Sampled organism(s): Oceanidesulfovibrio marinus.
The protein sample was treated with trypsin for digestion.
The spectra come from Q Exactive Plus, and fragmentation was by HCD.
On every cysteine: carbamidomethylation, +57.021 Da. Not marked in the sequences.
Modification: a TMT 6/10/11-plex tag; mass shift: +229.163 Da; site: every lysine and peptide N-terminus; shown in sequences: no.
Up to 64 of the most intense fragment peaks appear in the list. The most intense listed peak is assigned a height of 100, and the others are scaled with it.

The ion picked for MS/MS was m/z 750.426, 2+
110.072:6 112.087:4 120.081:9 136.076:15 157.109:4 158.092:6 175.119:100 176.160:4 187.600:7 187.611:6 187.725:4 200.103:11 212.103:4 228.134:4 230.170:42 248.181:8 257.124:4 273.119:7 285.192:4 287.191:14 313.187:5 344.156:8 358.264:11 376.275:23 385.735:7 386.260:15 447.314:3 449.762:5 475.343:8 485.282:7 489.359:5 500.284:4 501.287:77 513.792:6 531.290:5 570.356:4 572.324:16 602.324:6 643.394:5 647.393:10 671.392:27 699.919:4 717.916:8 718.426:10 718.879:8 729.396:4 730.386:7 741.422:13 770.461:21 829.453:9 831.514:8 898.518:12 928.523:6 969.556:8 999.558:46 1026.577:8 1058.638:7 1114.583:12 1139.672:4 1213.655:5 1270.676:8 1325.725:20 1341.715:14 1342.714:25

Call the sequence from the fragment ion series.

Precursor neutral mass is 1498.837 Da (m/z 750.426, charge state 2+).

y ions read from the C-terminal end; the starting point is water plus a proton (19.018):
y1 175.119: +156.101 = R
y? 531.290: +356.171 = residues left unassigned
y? 602.324: +71.034 = A
y? 730.386: +128.062 = Q
y? 829.453: +99.067 = V
y? 928.523: +99.070 = V
y? 999.558: +71.035 = A
y? 1114.583: +115.025 = D
y? 1213.655: +99.072 = V
Gap between the last y ion and the whole peptide (MH+): 286.19 = G with the terminal +229.16

b ladder, starting at 1.007 for a proton, read from the N-terminus:
b1 287.191: +286.184 = G with the terminal +229.16
b2 386.260: +99.069 = V
b3 501.287: +115.027 = D
b4 572.324: +71.037 = A
b5 671.392: +99.068 = V
b6 770.461: +99.069 = V
b7 898.518: +128.057 = Q
b8 969.556: +71.038 = A
b9 1026.577: +57.021 = G
b10 1139.672: +113.095 = L/I
b12 1325.725: +186.053 = a gap that may be A + D, or E + G (this step gives no order)
Difference between MH+ less water and the last b ion: 156.11 = R

Partial sequence: GVDAVVQAGL[gap 186.053]R. Read L as L or I.

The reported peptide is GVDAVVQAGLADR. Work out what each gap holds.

186.053 Da is AD, whose residues add up to 186.064.
The whole peptide comes to 1498.831 Da, against 1498.837 measured.

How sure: high
Fragment matches: 112.087 (immonium R-NH3), 157.109 (y(1)-H2O), 158.092 (y(1)-NH3), 175.119 (y(1)), 200.103 (QA internal), 228.134 (VQ internal), 230.170 (cleaved tag), 257.124 (QAG internal), 273.119 (y(2)-NH3), 287.191 (b(1)), 313.187 (AGLA internal), 344.156 (y(3)-NH3), 358.264 (a(2)), 386.260 (b(2)), 500.284 (y(10) 2+), 501.287 (b(3)), 531.290 (y(5)), 572.324 (b(4)), 602.324 (y(6)), 643.394 (a(5)), 671.392 (b(5)), 730.386 (y(7)), 741.422 (precursor-H2O 2+), 770.461 (b(6)), 829.453 (y(8)), 898.518 (b(7)), 928.523 (y(9)), 969.556 (b(8)), 999.558 (y(10)), 1026.577 (b(9)), 1114.583 (y(11)), 1139.672 (b(10)), 1213.655 (y(12)), 1325.725 (b(12))